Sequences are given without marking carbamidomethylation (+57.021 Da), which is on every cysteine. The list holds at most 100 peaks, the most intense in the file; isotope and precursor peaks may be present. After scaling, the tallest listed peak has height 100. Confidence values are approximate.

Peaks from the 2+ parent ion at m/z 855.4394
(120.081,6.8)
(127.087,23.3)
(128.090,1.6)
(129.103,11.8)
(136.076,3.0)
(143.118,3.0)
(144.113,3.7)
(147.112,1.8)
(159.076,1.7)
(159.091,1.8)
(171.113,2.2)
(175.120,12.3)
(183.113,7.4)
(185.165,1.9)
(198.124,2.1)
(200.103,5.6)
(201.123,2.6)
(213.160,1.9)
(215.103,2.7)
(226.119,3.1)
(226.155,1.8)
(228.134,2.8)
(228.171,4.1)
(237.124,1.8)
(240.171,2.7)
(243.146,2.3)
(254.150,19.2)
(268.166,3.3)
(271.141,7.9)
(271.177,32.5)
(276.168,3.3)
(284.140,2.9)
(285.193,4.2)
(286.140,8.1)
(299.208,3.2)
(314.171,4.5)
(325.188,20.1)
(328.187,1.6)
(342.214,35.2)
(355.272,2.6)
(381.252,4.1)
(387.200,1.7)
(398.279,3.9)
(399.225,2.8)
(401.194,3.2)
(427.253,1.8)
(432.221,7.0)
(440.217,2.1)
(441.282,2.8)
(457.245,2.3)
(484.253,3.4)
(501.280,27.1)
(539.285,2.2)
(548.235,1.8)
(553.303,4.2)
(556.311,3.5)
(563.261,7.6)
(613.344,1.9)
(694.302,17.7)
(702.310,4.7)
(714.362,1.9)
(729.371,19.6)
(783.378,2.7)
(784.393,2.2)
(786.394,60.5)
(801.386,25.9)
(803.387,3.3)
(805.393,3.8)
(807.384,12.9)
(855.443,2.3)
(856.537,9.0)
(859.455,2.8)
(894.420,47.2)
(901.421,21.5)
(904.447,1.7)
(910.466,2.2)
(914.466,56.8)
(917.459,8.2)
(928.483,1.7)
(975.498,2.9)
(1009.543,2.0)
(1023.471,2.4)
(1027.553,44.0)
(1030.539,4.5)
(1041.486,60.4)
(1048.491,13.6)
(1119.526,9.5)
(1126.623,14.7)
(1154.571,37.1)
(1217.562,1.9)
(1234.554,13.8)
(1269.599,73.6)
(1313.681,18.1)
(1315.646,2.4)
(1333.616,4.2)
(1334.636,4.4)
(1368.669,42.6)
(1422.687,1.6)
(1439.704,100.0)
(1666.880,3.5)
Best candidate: VK(carb)AVDLFSLMMQER
Certainty: probable
Modifications: carbamylation on K2
Bond coverage: 11 of 13
Measured neutral mass: 1708.864 Da
Marked peaks: 120.081 F immonium, 143.118 int(AV-CO), 171.113 int(AV), 175.120 y1, 183.113 int(SL-H2O), 201.123 int(SL), 215.103 int(VD), 243.146 int(K(carb)A), 254.150 b2-NH3, 271.177 b2, 286.140 int(AVD), 325.188 b3-NH3, 328.187 int(VDL), 342.214 b3, 399.225 int(AVDL), 432.221 y3, 441.282 b4, 457.245 int(K(carb)AVD), 539.285 b5-NH3, 556.311 b5, 563.261 y4, 694.302 y5, 807.384 y6, 855.443 precursor²⁺, 894.420 y7, 1023.471 y8-H2O, 1041.486 y8, 1154.571 y9, 1269.599 y10, 1368.669 y11, 1422.687 y12-NH3, 1439.704 y12

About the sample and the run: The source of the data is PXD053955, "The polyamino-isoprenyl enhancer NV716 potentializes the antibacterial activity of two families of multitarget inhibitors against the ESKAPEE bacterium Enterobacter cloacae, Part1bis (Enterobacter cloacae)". The sample derives from Enterobacter cloacae. Digestion protease: trypsin. For these measurements the instrument was Q Exactive Plus. The peak lists were processed by MaxQuant, which moves fragments of known charge to their 1+ m/z.